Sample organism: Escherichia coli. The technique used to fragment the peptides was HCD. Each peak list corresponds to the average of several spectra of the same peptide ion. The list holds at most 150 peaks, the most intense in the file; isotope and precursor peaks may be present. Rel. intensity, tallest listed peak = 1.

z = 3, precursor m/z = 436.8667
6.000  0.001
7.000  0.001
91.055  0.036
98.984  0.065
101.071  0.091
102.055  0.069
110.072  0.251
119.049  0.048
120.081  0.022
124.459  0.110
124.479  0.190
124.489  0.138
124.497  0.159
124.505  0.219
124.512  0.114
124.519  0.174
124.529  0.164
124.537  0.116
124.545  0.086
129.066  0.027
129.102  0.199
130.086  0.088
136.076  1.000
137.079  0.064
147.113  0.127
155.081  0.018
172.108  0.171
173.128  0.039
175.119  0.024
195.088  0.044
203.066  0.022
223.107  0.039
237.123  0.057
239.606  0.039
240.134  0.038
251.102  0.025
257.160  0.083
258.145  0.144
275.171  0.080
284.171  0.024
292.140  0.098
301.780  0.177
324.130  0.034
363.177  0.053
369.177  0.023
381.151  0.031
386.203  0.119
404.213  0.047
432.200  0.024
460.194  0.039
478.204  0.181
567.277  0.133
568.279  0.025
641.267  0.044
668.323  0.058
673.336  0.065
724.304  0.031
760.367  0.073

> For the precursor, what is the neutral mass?
Taking the proton mass 1.00728 off the m/z and then multiplying by 3 gives 1307.578 Da.

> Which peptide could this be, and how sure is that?
PGHADYTYEQK
Reliability: confident, 99%

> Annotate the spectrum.
101.071,imm Q
102.055,imm E
110.072,imm H
129.102,y1-H2O
130.086,y1-NH3
136.076,imm Y
137.079,imm Y isotope
147.113,y1
155.081,b2
195.088,internal-GH
239.606,b5(2+)
257.160,y2-H2O
258.145,y2-NH3
275.171,y2
292.140,b3
324.130,internal-HAD
363.177,b4
381.151,internal-GHAD
386.203,y3-H2O
404.213,y3
460.194,b5-H2O
478.204,b5
567.277,y4
568.279,y4 isotope
641.267,b6
668.323,y5
724.304,b7-H2O

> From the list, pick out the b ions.
b2, b3, b4, b5 and b6.

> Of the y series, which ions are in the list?
y1, y2, y3, y4 and y5.

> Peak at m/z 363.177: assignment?
m/z: 363.177 | Ion: b4 | Description: the first 4 residues (PGHA), charge 1+

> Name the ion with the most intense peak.
m/z 136.076 is labelled imm Y, which refers to the immonium ion of tyrosine.